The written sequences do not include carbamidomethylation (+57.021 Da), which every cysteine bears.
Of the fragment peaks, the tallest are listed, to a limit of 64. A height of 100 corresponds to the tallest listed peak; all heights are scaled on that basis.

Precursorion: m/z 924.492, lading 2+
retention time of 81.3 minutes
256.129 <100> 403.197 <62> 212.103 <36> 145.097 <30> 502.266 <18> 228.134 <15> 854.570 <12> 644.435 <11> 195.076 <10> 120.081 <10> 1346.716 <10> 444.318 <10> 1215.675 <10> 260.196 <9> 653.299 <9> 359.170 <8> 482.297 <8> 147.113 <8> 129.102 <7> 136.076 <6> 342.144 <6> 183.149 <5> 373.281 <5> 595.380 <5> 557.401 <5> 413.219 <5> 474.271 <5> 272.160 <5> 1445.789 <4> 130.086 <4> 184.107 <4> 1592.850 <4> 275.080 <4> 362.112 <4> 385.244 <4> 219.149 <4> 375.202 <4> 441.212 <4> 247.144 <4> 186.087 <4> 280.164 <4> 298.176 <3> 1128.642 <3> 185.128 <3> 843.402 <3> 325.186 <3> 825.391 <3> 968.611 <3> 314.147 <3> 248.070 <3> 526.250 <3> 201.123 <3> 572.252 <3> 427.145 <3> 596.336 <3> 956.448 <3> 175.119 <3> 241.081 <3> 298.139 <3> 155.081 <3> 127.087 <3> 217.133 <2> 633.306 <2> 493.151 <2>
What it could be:
1. [+26.0157]-TQFVMSCNPISLAILK (probable, 90%)
Modified residues: an acetaldehyde adduct on the N-terminus | Theoretical neutral mass: 1846.9685 Da | Explained intensity: 77% | Backbone bonds with an ion: 13 of 15 | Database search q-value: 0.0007 | Protein: Glycine cleavage system P protein, subunit 1 (gcvP1, Q73M84) | Position in protein: 228-243 | Protein's organism: Treponema denticola | Observed mass: 1846.969 Da | Residues whose order the peaks leave open: T1-Q2, P9-I10
Peak labels: 120.081: imm. F, 129.102: y1-H2O, 130.086: y1-NH3, 147.113: y1, 184.107: int. NP-CO, 185.128: int. LA, 201.123: int. IS, 212.103: int. NP, 219.149: int. FV-CO, 228.134: a2, 247.144: int. FV, 248.070: int. SC, 256.129: b2, 260.196: y2, 272.160: int. SLA, 275.080: int. CN, 280.164: int. PIS-H2O, 298.176: int. PIS, 325.186: int. NPI, 362.112: int. SCN, 373.281: y3, 375.202: a3, 385.244: int. ISLA, 403.197: b3, 444.318: y4, 474.271: a4, 482.297: int. PISLA, 493.151: int. MSCN, 502.266: b4, 557.401: y5, 595.380: int. PISLAI, 633.306: b5, 644.435: y6, 854.570: y8, 968.611: y9, 1128.642: y10, 1215.675: y11, 1346.716: y12, 1445.789: y13, 1592.850: y14

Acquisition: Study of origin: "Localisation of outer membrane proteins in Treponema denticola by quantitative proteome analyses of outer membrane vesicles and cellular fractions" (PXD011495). Sample species: Treponema denticola ATCC 35405. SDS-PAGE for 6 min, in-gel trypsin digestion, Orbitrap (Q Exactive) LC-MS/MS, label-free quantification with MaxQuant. Sample conditions: strain: ATCC 35405. Protease: trypsin. Instrument for these spectra: Q Exactive.